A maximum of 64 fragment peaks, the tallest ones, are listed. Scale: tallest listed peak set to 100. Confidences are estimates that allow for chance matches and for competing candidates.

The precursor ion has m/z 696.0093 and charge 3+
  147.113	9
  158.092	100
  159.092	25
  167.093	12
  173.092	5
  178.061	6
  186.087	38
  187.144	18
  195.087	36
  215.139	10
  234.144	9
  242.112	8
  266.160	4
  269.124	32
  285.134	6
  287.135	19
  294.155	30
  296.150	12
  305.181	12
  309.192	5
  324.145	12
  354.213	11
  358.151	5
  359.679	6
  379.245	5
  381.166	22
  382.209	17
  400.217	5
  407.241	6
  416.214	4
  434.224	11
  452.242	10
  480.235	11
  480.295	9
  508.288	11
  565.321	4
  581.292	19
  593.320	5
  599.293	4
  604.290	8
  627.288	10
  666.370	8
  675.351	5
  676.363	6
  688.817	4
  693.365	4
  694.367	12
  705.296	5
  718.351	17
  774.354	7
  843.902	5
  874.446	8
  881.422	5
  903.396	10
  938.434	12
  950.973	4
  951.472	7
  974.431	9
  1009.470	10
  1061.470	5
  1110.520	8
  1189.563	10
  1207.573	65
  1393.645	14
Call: [+57.0215]-GATIVGHWPTAGYHFEASK - moderate
Annotated peaks:
  147.113	9 "y1"
  158.092	100 "a2"
  159.092	25 "immonium W"
  167.093	12 "internal GH-CO"
  173.092	5 "internal AT"
  178.061	6 "?"
  186.087	38 "b2"
  187.144	18 "internal TI-CO"
  195.087	36 "internal GH"
  215.139	10 "internal TI"
  234.144	9 "y2"
  242.112	8 "?"
  266.160	4 "?"
  269.124	32 "b3-H2O"
  285.134	6 "internal HF"
  287.135	19 "b3"
  294.155	30 "internal VGH"
  296.150	12 "internal HW-CO"
  305.181	12 "y3"
  309.192	5 "?"
  324.145	12 "internal HW"
  354.213	11 "?"
  358.151	5 "internal GYH"
  359.679	6 "y6++"
  379.245	5 "?"
  381.166	22 "internal GHW"
  382.209	17 "b4-H2O"
  400.217	5 "b4"
  407.241	6 "internal IVGH"
  416.214	4 "y4-H2O"
  434.224	11 "y4"
  452.242	10 "?"
  480.235	11 "internal VGHW"
  480.295	9 "?"
  508.288	11 "?"
  565.321	4 "?"
  581.292	19 "y5"
  593.320	5 "?"
  599.293	4 "?"
  604.290	8 "y11++"
  627.288	10 "internal PTAGYH"
  666.370	8 "?"
  675.351	5 "b7-H2O"
  676.363	6 "?"
  688.817	4 "y12-NH3++"
  693.365	4 "b7"
  694.367	12 "?"
  705.296	5 "?"
  718.351	17 "y6"
  774.354	7 "?"
  843.902	5 "y15++"
  874.446	8 "?"
  881.422	5 "y7"
  903.396	10 "?"
  938.434	12 "y8"
  950.973	4 "y17++"
  951.472	7 "y17++ M+1"
  974.431	9 "?"
  1009.470	10 "y9"
  1061.470	5 "?"
  1110.520	8 "y10"
  1189.563	10 "y11-H2O"
  1207.573	65 "y11"
  1393.645	14 "y12"

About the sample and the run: The sample derives from Escherichia coli. Protease: trypsin. Mass spectrometer Q Exactive, fragmentation HCD.